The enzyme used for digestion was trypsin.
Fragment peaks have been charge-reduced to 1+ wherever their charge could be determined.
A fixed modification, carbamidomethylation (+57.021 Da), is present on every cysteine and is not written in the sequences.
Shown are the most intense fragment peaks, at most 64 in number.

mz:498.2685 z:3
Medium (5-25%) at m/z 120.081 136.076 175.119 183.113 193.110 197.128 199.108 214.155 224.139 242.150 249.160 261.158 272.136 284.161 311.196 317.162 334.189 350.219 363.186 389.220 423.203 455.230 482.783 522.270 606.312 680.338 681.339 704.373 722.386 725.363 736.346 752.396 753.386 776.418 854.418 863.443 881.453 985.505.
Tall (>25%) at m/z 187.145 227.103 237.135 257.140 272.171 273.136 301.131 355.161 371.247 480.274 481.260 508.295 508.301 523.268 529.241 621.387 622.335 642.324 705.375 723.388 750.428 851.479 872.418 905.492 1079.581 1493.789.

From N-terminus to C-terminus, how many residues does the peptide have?
It has 12 residues.

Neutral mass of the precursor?
From (m/z − 1.00728) × 3 we get 1491.784 Da.

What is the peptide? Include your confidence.
HYIDITELHVPR (secure)

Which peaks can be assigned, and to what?
136.076 -> imm. Y, 175.119 -> y1, 272.171 -> y2, 273.136 -> a2, 301.131 -> b2, 311.196 -> y5^2, 334.189 -> int. HVP, 350.219 -> int. LHV, 363.186 -> b6-H2O^2, 371.247 -> y3, 482.783 -> y8^2, 508.301 -> y4, 529.241 -> b4, 621.387 -> y5, 642.324 -> b5, 725.363 -> b6-H2O, 750.428 -> y6, 851.479 -> y7, 854.418 -> b7-H2O, 872.418 -> b7, 985.505 -> b8, 1079.581 -> y9